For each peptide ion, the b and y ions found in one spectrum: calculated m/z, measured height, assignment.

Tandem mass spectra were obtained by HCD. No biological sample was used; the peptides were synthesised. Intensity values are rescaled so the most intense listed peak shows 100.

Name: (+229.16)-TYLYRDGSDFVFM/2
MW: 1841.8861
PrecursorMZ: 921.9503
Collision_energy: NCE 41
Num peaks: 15
150.0583 7 y1
297.1267 10 y2
331.2179 13 b1
494.2812 17 b2
521.2820 8 b6++
549.7927 1 b7++
593.3087 3 b8++
607.3653 25 b3
650.8222 100 b9++
724.3564 11 b10++
770.4286 13 b4
773.8906 3 b11++
1300.6371 12 b9
1349.6195 1 y11
1447.7056 1 b10

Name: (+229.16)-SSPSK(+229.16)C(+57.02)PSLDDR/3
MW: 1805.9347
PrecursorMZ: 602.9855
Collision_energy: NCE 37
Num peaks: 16
175.1190 59 y1
290.1459 100 y2
317.2022 9 b1
404.2343 12 b2
405.1729 2 y3
473.2921 13 b5++
553.3074 25 b6++
588.3190 3 b4
610.3188 2 y8++
645.3499 15 b8++
701.8918 6 b9++
702.3417 20 y6
745.8772 8 y11++
759.4053 73 b10++
816.9188 33 b11++
862.3723 3 y7

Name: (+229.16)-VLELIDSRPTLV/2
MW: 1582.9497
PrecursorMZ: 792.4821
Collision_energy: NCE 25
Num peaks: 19
231.1703 1 y2
329.2386 16 b1
429.2708 5 y4
442.3227 6 b2
571.3653 8 b3
578.3504 13 b8++
585.3719 1 y5
672.4039 100 y6
677.4006 2 b10++
684.4493 5 b4
733.9426 11 b11++
787.4308 4 y7
797.5334 6 b5
900.5149 3 y8
912.5604 68 b6
1013.5990 5 y9
1142.6416 3 y10
1155.6935 2 b8
1255.7256 7 y11

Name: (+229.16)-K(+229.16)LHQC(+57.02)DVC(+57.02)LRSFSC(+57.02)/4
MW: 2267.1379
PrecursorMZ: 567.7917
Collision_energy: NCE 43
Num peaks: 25
179.0485 85 y1
266.0805 20 y2
279.8619 5 b3+++
294.2177 28 b1++
322.5481 14 b4+++
350.7597 41 b2++
414.2339 22 b6+++
419.2892 100 b3++
447.2567 2 b7+++
483.3185 29 b4++
563.3338 8 b5++
587.4281 17 b1
590.3287 10 b10+++
619.3394 4 b11+++
620.8473 55 b6++
656.2820 8 y5
670.3815 8 b7++
700.5121 5 b2
750.3968 6 b8++
769.3661 14 y6
806.9388 3 b9++
837.5711 3 b3
929.3968 20 y7
1028.4652 5 y8
1143.4922 3 y9

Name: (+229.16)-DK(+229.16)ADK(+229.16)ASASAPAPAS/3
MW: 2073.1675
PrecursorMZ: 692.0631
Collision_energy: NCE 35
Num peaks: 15
177.0870 3 y2
274.1397 100 y3
345.1768 3 y4
442.2296 8 y5
444.7632 6 b4++
513.2667 1 y6
623.3922 3 b5++
658.9107 4 b6++
702.4267 6 b7++
737.9453 11 b8++
781.4613 36 b9++
816.9799 69 b10++
865.4961 19 y14++
888.5191 7 b4
901.0248 87 b12++

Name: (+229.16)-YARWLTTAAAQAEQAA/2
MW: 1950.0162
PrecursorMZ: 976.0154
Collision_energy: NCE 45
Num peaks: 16
161.0921 11 y2
289.1506 3 y3
393.2336 48 b1
464.2707 33 b2
596.8375 100 b8++
620.3718 29 b3
632.3560 98 b9++
667.8746 36 b10++
731.9039 22 b11++
806.4510 5 b4
919.5352 5 b5
1020.5828 3 b6
1121.6305 9 b7
1192.6676 15 b8
1263.7047 15 b9
1334.7418 10 b10

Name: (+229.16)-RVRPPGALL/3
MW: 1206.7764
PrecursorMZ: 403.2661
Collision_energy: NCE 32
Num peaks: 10
132.1019 31 y1
193.6393 2 b1++
245.1860 6 y2
321.2241 3 b3++
386.2713 2 b1
418.2768 1 b5++
446.7876 30 b6++
482.3061 100 b7++
538.8481 21 b8++
567.3501 1 y6

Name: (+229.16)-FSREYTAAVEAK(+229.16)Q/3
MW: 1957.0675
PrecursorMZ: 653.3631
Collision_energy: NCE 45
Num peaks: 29
147.0764 39 y1
310.6895 60 b3++
375.2108 35 b4++
377.2386 64 b1
456.7425 13 b5++
464.2707 38 b2
504.3343 74 y2
507.2663 43 b6++
542.7849 67 b7++
575.3714 100 y3
578.3034 71 b8++
620.3718 12 b3
627.8376 26 b9++
692.3589 35 b10++
704.4140 87 y4
727.8775 5 b11++
749.4144 6 b4
803.4824 24 y5
874.5195 17 y6
912.4777 5 b5
945.5566 11 y7
1013.5254 12 b6
1046.6044 7 y8
1084.5625 18 b7
1155.5996 26 b8
1254.6680 7 b9
1338.7102 5 y10
1383.7106 15 b10
1454.7477 5 b11